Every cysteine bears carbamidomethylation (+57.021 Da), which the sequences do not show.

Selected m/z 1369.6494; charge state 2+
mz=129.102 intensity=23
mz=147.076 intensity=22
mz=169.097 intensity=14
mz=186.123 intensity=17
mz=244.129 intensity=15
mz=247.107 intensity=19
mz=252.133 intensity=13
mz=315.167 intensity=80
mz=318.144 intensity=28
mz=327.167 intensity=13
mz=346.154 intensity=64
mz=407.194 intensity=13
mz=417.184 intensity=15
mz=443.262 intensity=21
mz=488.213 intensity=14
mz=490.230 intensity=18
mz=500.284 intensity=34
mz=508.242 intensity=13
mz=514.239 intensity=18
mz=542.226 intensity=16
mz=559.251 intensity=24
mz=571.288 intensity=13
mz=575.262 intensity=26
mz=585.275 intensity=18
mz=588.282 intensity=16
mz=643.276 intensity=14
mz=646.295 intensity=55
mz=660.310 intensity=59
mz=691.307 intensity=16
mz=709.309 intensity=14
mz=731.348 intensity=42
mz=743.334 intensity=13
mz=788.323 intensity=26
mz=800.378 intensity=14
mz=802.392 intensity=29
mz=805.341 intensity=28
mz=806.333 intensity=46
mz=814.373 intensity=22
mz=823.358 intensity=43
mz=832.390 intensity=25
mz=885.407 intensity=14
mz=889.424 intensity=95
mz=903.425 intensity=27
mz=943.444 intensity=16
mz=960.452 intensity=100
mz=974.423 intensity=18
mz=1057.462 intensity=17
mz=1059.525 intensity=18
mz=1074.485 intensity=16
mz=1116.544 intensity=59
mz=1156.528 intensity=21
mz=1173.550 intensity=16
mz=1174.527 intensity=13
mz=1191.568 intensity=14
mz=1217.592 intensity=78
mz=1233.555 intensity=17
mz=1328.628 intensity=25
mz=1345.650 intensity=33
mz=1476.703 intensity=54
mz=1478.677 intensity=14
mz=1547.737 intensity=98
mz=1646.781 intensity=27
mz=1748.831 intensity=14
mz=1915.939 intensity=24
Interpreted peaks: 960.452: y10, 1547.737: y16, 889.424: y9, 315.167: y3, 1217.592: y13, 346.154: int. CGK, 660.310: y6, 1116.544: y12, 1476.703: y15, 806.333: b8-NH3, 823.358: b8, 731.348: y7, 500.284: y5, 1345.650: y14, 318.144: b3-H2O, 805.341: b8-H2O, 1646.781: y17, 832.390: y8, 1328.628: y14-NH3, 1915.939: y20, 147.076: y1, 814.373: y8-H2O, 443.262: y4, 247.107: b2-H2O, 490.230: b5-H2O, 974.423: b10-NH3, 1059.525: y11, 186.123: int. GK, 691.307: b7-H2O, 1173.550: b12-H2O, 1074.485: b11-H2O, 943.444: y10-NH3, 244.129: int. TAA, 643.276: y6-NH3, 1191.568: b12, 169.097: int. PA, 709.309: b7, 407.194: b4, 571.288: int. PATVAM, 1174.527: b12-NH3, 508.242: b5
Call: YTAATSNNPATVAMQTGVAGTACGKPAQ
Confidence: confident
Modifications: only the fixed ones; Elemental formula: C113H184N34O41S2; Bonds covered: 20 of 27; Protein match: MSHA pilin protein MshA (VC_0409, H9L4Q5); Order not fixed by the main ion series: Y1-A4, S6-N7, P9-T11, P26-A27

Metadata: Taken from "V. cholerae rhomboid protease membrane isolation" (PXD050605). Derived from Vibrio cholerae O1 biovar El Tor str. N16961. Membrane fractions of Vibrio cholerae wild type, a glpG deletion mutant and an rssP insertion mutant were compared by label-free proteomics. The aim was to find proteins that need the rhomboid proteases GlpG or RssP for membrane localization. The sample: strain: N16961; material: membrane fraction; fraction: gel band 10. The protease used was trypsin. Note that the instrument was Orbitrap Fusion Lumos.